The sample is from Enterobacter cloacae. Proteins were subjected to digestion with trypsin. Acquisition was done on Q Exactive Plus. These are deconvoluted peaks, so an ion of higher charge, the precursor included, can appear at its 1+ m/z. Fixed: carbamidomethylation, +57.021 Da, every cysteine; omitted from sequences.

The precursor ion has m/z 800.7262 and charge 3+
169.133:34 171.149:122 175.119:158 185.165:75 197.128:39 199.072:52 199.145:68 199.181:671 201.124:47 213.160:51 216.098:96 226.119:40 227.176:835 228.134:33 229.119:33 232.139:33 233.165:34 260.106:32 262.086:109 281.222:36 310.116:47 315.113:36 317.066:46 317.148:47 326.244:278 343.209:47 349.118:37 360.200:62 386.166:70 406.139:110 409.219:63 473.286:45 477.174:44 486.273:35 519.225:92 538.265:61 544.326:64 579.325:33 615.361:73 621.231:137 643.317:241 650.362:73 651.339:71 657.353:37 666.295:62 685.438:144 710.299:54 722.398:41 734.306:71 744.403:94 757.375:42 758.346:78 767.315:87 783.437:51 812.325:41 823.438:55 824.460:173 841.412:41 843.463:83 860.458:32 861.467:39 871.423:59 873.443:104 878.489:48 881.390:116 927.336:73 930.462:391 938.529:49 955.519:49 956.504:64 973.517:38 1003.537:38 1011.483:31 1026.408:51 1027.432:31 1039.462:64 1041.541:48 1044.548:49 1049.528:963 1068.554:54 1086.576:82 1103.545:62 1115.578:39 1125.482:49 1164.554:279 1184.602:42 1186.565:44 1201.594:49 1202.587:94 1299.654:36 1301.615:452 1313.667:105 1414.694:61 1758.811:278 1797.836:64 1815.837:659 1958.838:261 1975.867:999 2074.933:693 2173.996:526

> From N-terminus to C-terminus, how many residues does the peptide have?
Peptide length = 21 residues.

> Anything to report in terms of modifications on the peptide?
None to report.

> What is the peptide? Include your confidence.
LLVVCGPCSIHDPETAIEYAR
Assignment confidence: confident

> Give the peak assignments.
y1+ = 175.119; y3+ = 409.219; y4+ = 538.265; y7+ = 823.438; y9+ = 1049.528; y10+ = 1164.554; y11+ = 1301.615; y12+ = 1414.694; y15+ = 1758.811; y16+ = 1815.837; y17+ = 1975.867; y18+ = 2074.933; y19+ = 2173.996; b2+ = 227.176; b3+ = 326.244; y16-H2O+ = 1797.836; y17-NH3+ = 1958.838; a2+ = 199.181; int. VV-CO = 171.149; int. LV-CO = 185.165; int. VV = 199.145; int. SI = 201.124; int. LV = 213.160; int. VC = 260.106; int. CGP = 315.113